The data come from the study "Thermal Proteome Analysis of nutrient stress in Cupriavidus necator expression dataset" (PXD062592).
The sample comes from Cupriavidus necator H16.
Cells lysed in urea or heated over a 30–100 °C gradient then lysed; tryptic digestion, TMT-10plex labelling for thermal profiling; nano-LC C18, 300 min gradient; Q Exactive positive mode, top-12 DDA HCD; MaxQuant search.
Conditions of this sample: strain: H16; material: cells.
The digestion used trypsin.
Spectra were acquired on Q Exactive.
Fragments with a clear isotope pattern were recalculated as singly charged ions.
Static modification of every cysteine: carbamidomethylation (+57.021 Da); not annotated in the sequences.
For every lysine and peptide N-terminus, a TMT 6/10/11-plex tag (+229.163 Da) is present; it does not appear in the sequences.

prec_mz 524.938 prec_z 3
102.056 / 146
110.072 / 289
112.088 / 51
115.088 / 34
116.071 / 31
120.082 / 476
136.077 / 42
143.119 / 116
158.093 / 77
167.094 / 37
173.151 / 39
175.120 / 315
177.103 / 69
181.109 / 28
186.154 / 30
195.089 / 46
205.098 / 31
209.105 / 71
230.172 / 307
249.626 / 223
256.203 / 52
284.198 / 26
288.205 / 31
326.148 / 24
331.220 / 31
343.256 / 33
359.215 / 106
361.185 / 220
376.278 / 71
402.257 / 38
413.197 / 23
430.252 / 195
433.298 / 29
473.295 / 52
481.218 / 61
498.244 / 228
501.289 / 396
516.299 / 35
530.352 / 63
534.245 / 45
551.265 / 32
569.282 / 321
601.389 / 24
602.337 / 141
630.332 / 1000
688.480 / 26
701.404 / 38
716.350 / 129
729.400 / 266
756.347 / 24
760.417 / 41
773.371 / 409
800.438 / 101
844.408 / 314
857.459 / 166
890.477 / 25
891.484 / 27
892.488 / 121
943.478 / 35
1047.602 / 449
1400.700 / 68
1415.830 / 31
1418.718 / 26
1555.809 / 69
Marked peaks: y1 at 175.12 | y3 at 361.19 | y4 at 498.24 | y4++ at 249.63 | y5 at 569.28 | y6 at 716.35 | y7 at 773.37 | y8 at 844.41 | y9 at 943.48 | b1 at 359.22 | b2 at 430.25 | b3 at 501.29 | b4 at 630.33 | b5 at 729.40 | b6 at 800.44 | b7 at 857.46 | y1-NH3 at 158.09 | y4-NH3 at 481.22 | y5-H2O at 551.27 | y7-NH3 at 756.35 | a1 at 331.22 | a2 at 402.26 | a3 at 473.30 | a4 at 602.34 | a5 at 701.40 | internal HG-CO at 167.09 | internal GF-CO at 177.10 | internal AH-CO at 181.11 | internal HG at 195.09 | internal GF at 205.10 | internal AH at 209.11 | internal GFAH at 413.20 | immonium E at 102.06 | immonium H at 110.07 | immonium R-NH3 at 112.09 | immonium F at 120.08 | whole tag at 230.17
Sequence: EAAEVAGFAHGER (very strong)
Molecular formula: C65[13C]4H106N19[15N]O22; Monoisotopic mass: 1571.7895 Da; Species: Cupriavidus necator